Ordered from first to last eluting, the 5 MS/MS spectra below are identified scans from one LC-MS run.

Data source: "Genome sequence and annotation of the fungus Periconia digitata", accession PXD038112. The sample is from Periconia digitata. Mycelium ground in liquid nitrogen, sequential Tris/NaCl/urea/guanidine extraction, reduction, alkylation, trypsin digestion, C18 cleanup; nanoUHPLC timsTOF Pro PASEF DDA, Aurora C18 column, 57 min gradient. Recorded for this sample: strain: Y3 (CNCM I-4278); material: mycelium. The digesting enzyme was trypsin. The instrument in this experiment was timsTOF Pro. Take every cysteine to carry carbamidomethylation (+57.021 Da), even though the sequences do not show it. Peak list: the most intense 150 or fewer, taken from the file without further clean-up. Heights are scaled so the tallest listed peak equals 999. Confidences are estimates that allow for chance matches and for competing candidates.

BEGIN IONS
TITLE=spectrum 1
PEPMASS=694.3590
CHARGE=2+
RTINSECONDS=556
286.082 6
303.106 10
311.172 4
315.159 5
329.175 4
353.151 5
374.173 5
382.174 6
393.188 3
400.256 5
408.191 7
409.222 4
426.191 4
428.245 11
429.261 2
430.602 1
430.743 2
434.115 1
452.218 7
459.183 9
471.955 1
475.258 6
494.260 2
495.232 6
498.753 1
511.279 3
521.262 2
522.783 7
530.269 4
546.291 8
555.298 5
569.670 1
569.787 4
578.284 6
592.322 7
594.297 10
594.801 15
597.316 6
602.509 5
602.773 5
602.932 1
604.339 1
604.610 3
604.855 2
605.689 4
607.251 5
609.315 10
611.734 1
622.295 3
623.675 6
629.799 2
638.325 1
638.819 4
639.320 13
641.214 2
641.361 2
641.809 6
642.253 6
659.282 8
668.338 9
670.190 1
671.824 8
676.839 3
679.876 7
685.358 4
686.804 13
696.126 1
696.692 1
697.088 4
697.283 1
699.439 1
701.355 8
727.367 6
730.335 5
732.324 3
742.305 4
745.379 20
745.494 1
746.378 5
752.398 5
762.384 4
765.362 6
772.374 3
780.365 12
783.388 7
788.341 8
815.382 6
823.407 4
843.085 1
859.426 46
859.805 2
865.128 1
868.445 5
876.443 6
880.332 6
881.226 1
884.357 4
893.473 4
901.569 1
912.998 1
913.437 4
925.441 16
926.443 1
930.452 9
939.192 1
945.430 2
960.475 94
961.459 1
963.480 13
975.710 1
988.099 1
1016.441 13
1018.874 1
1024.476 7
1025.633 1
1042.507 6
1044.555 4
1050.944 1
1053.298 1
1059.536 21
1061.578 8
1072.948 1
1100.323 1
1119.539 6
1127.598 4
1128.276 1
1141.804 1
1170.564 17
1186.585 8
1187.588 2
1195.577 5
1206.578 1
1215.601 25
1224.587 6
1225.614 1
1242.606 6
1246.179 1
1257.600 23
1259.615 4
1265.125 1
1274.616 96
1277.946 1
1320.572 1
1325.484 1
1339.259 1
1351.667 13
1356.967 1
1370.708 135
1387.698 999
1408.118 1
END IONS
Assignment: LSQVTNHLSSSSK [probable]
Chemical formula: C57H98N18O22
Fragment ions: b3-H2O (311.17), b3 (329.18), a4 (400.26), b4 (428.25), y5 (495.23), b5-H2O (511.28), y10-H2O++ (521.26), y10++ (530.27), y11++ (594.30), precursor-H2O++ (685.36), y7-H2O (727.37), y7 (745.38), y7 isotope (746.38), b7-H2O (762.38), y8 (859.43), b8-NH3 (876.44), b8 (893.47), y9 (960.48), b9-NH3 (963.48), y10-NH3 (1042.51), y10 (1059.54), y11-NH3 (1170.56), b12-NH3 (1224.59), y12-NH3 (1257.60), y12 (1274.62)

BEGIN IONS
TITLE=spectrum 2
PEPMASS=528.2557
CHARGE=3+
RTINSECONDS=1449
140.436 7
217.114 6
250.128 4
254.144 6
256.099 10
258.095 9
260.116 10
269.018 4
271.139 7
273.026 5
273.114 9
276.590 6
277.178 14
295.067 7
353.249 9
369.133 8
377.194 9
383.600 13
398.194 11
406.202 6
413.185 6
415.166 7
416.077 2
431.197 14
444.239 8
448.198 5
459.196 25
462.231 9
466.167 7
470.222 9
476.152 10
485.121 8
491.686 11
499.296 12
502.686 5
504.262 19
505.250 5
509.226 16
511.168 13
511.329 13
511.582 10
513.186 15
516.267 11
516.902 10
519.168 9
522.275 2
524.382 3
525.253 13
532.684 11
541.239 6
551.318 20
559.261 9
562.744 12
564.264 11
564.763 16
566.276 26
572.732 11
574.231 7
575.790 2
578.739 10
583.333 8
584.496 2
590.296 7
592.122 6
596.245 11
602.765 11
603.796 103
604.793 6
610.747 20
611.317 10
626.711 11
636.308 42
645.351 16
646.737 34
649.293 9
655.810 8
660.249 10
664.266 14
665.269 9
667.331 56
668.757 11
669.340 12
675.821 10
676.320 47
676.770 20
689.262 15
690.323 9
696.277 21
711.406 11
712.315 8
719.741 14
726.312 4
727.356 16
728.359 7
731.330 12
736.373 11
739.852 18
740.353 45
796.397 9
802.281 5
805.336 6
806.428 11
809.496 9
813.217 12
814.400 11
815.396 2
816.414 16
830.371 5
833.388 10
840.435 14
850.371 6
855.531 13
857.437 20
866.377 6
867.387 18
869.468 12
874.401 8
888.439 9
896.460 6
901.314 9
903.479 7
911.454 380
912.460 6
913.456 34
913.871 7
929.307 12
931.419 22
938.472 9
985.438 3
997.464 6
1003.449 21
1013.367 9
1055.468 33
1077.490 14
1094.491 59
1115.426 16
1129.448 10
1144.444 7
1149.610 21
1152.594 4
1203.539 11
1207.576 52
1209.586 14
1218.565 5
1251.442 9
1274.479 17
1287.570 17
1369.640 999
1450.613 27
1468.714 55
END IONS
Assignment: NVYGTHPFYLDTR [probable]
Chemical formula: C73H103N19O21
Fragment ions: int(YGTH) (459.20), y9-H2O++ (566.28), y10++ (603.80), y5 (667.33), y11-H2O++ (676.32), y6-H2O (796.40), y6 (814.40), y6 isotope (815.40), y7 (911.45), y7 isotope (912.46), y11 (1369.64), y12 (1468.71)

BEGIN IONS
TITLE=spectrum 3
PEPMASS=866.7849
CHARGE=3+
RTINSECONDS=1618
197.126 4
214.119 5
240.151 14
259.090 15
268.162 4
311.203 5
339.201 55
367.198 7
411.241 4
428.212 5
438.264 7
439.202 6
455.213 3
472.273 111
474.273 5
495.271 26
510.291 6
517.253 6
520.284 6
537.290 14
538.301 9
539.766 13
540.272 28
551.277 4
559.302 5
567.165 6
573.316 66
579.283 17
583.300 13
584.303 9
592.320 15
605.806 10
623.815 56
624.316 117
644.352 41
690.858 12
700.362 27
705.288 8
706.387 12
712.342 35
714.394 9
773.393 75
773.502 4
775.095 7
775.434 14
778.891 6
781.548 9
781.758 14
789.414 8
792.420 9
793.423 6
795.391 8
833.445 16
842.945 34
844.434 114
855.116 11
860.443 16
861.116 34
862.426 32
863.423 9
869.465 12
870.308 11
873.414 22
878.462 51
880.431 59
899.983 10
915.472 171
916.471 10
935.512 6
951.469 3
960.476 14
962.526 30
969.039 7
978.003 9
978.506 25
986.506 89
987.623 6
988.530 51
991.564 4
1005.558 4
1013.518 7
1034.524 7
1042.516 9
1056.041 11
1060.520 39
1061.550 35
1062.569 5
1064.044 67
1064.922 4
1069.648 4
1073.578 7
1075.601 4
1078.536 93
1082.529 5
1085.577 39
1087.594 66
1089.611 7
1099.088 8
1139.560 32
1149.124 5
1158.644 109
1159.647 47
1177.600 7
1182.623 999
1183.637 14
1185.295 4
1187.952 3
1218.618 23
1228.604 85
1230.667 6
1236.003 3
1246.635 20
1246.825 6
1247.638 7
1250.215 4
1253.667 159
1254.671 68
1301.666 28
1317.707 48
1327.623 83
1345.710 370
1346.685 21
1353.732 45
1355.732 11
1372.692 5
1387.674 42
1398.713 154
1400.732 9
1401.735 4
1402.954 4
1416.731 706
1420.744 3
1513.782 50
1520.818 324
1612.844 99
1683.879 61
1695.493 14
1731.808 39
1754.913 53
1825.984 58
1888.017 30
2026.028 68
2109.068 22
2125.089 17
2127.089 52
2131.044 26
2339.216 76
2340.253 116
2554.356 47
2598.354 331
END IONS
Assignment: EEPVKEPAPTPAVAPVAAAEATPVEK [confident]
Chemical formula: C116H188N28O39
Fragment ions: int(PV) (197.13), b2 (259.09), int(PAV) (268.16), int(PAVA) (339.20), b4 (455.21), y4 (472.27), b10++ (539.77), y5 (573.32), b11-H2O++ (579.28), b5 (583.30), b5 isotope (584.30), b12++ (623.82), y6 (644.35), b14-NH3++ (700.36), b6 (712.34), y7 (773.39), b17-H2O++ (833.45), y8 (844.43), precursor-NH3+++ (861.12), b8-H2O (862.43), b8-H2O isotope (863.42), b18-NH3++ (869.47), b8 (880.43), y9 (915.47), y9 isotope (916.47), b9-NH3 (960.48), b20++ (978.00), y10 (986.51), b21++ (1013.52), b10-H2O (1060.52), b22++ (1064.04), b10 (1078.54), y11 (1085.58), y12 (1182.62), a12 (1218.62), b12-H2O (1228.60), b12 (1246.64), b12 isotope (1247.64), y13 (1253.67), y13 isotope (1254.67), b13 (1345.71), b14-H2O (1398.71), b14 (1416.73), b15 (1513.78), y16 (1520.82), b16 (1612.84), b17 (1683.88), b18 (1754.91), b19 (1825.98), b21 (2026.03), b22-H2O (2109.07), b22 (2127.09), y24 (2340.25), precursor (2598.35)

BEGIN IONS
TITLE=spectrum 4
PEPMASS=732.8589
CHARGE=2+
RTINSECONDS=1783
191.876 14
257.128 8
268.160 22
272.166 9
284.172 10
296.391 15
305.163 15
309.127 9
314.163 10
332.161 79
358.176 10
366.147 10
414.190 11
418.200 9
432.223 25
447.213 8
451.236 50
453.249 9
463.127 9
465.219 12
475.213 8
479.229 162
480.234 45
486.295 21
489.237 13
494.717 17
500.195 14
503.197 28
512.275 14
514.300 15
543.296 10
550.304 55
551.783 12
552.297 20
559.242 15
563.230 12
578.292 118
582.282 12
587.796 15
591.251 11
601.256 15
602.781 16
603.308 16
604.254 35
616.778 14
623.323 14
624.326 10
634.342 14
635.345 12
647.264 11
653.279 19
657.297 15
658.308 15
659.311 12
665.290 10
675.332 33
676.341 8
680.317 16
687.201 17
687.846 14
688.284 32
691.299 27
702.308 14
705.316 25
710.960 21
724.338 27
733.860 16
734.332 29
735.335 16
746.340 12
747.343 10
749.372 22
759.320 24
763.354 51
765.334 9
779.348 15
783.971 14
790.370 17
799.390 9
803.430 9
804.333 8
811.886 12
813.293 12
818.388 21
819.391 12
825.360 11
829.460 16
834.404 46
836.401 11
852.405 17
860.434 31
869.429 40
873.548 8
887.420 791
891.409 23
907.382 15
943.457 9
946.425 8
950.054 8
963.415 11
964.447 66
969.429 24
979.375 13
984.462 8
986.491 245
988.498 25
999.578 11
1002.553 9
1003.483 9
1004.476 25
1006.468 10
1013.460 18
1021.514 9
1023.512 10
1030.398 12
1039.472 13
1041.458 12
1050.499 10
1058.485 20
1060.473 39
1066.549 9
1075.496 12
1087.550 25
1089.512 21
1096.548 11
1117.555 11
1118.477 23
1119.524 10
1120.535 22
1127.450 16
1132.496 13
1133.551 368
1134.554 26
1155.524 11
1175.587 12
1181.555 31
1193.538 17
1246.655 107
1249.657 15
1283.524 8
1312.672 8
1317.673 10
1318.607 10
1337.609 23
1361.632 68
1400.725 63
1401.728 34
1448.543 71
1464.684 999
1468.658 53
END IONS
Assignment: M(ox)ALFVPDYIDHK [confident]
Chemical formula: C68H101N15O19S
Fragment ions: y2 (284.17), b3 (332.16), a4 (451.24), int(VPDY) (475.21), b4 (479.23), b4 isotope (480.23), y4 (512.28), b5-CH4SO (514.30), a5 (550.30), b5 (578.29), int(PDYID) (604.25), y5 (675.33), y5 isotope (676.34), precursor-NH3++ (724.34), b7 (790.37), y7-H2O (869.43), y7 (887.42), y8 (986.49), b10-CH4SO (1117.56), y9 (1133.55), y9 isotope (1134.55), b10 (1181.56), y10 (1246.66), y11 (1317.67), b11 (1318.61)

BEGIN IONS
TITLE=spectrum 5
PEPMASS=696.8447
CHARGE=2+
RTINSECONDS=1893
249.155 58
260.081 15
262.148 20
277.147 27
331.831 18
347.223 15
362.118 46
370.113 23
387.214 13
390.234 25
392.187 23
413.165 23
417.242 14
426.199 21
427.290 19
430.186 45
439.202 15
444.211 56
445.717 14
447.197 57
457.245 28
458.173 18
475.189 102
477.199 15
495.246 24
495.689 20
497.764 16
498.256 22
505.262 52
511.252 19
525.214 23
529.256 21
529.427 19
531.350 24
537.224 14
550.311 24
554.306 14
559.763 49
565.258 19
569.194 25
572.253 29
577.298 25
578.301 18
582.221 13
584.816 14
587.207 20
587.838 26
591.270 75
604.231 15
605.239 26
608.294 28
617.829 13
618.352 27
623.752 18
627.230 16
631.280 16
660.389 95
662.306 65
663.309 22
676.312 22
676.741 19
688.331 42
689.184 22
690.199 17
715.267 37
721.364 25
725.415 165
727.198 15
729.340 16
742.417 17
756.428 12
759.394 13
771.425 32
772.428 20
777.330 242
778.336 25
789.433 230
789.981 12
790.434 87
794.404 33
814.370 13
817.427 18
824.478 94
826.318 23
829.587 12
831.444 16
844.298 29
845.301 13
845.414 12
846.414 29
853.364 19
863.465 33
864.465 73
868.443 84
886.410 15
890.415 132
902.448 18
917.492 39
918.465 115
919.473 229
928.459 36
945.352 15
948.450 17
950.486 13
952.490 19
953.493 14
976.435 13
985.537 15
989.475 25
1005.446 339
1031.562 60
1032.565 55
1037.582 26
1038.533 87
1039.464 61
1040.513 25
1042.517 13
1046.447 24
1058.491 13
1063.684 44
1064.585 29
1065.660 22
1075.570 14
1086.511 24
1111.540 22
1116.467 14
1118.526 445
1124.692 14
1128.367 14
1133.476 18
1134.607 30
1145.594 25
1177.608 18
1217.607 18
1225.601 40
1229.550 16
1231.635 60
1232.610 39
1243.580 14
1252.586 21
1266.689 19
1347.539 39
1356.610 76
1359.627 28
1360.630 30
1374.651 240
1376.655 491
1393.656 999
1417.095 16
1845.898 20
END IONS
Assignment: CSNLEEELASLK [probable]
Chemical formula: C57H97N15O23S
Fragment ions: y3 (347.22), b3 (362.12), b4-NH3 (458.17), b4 (475.19), y5 (531.35), b5-NH3 (587.21), b5 (604.23), y6 (660.39), precursor-NH3++ (688.33), b6-H2O (715.27), y7-H2O (771.43), y7-H2O isotope (772.43), y7 (789.43), y7 isotope (790.43), b7-H2O (844.30), b7-H2O isotope (845.30), y8 (918.47), y9 (1031.56), y9 isotope (1032.57), b9 (1046.45), b10-NH3 (1116.47), b10 (1133.48), y10 (1145.59), b11-NH3 (1229.55), y11 (1232.61)